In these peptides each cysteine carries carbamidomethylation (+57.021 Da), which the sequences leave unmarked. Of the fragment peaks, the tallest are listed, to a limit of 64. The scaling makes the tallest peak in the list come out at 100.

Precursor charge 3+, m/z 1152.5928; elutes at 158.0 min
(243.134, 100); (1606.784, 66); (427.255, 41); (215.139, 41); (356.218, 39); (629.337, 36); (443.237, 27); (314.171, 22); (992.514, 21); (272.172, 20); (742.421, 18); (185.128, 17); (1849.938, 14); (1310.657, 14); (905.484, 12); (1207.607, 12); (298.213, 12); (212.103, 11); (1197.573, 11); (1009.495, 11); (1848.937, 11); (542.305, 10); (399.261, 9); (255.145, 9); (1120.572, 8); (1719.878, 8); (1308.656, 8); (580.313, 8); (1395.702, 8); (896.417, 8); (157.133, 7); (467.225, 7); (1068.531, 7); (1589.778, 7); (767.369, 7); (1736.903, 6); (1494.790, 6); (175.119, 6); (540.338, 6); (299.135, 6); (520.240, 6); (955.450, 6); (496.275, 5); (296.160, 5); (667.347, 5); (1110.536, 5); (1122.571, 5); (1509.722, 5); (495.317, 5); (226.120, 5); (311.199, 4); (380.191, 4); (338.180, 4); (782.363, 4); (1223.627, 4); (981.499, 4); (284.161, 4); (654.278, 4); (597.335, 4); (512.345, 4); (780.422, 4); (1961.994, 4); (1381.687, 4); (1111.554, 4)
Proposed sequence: IEIALSTLNDSLSHIEIPNSTSQSYISVGNPR (prob. 99%)
Molecular formula: C149H243N41O53 | Backbone bonds with an ion: 19 of 31 | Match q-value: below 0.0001 | Source protein: Universal stress protein F (uspF, B4EVN0) | Location: 65-96 | Precursor neutral mass: 3454.757 Da | Order not fixed by the main ion series: I1-E2, S6-H14, I15-E16, N19-S20, G29-N30
Fragment assignments: internal-IA-CO (157.133); y(1) (175.119); internal-IA (185.128); internal-PN (212.103); a(2) (215.139); b(2) (243.134); y(2)-NH3 (255.145); y(2) (272.172); internal-EIA-H2O (296.160); internal-IAL (298.213); internal-PNS (299.135); internal-EIA (314.171); internal-LSH (338.180); b(3) (356.218); internal-HIE (380.191); a(4) (399.261); b(4) (427.255); y(4) (443.237); internal-SHIE (467.225); a(5) (512.345); b(5) (540.338); y(5) (542.305); y(6) (629.337); y(7) (742.421); y(8) (905.484); y(18)²⁺ (981.499); y(9) (992.514); y(10) (1120.572); y(11) (1207.607); b(23)-H2O²⁺ (1223.627); y(12) (1308.656); b(14) (1494.790); y(14) (1509.722); y(15) (1606.784); y(16) (1719.878); b(16) (1736.903); y(18) (1961.994)

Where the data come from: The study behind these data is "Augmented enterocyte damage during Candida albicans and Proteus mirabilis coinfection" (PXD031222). Organisms in this study: Candida albicans and Proteus mirabilis HI4320. Conditions of this sample: strain: HI4320; medium: KBM cell culture medium; treatment: none (unconditioned medium); time: 5 h. The digest was prepared with trypsin. MS instrument: Q Exactive HF.